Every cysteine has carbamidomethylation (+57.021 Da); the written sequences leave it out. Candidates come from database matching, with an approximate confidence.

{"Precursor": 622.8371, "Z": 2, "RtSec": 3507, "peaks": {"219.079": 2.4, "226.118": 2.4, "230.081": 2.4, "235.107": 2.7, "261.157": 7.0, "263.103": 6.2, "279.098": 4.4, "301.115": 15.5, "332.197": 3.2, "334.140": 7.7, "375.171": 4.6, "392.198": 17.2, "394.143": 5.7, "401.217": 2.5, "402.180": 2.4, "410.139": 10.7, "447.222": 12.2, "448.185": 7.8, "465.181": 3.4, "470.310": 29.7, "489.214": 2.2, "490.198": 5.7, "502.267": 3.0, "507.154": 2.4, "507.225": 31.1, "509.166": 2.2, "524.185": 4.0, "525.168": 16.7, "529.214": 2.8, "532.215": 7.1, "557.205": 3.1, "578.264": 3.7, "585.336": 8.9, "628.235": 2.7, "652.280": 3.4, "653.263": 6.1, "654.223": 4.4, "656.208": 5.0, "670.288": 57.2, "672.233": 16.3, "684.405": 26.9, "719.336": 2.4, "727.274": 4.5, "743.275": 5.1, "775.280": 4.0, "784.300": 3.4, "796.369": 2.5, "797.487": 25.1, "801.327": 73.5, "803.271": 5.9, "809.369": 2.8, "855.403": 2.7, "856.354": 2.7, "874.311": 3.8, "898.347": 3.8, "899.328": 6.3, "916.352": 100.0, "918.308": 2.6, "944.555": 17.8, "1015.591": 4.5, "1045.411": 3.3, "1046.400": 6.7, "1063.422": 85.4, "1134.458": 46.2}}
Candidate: NDAFIVDPVVR
Reliability: confident
PTMs: none
Calculated monoisotopic mass: 1243.6561 Da
Bond coverage: 6 of 10
Annotation: 470.310 is y4+ | 585.336 is y5+ | 684.405 is y6+ | 797.487 is y7+ | 944.555 is y8+ | 1015.591 is y9+ | 230.081 is b2+ | 301.115 is b3+ | 448.185 is b4+ | 855.403 is b8-NH3+

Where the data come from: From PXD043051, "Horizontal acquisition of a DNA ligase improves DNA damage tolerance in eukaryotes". Sample species: Adineta vaga. Conditions of this sample: material: whole animal soluble protein extract. Peptides were generated by digestion with trypsin. Measured on timsTOF Pro.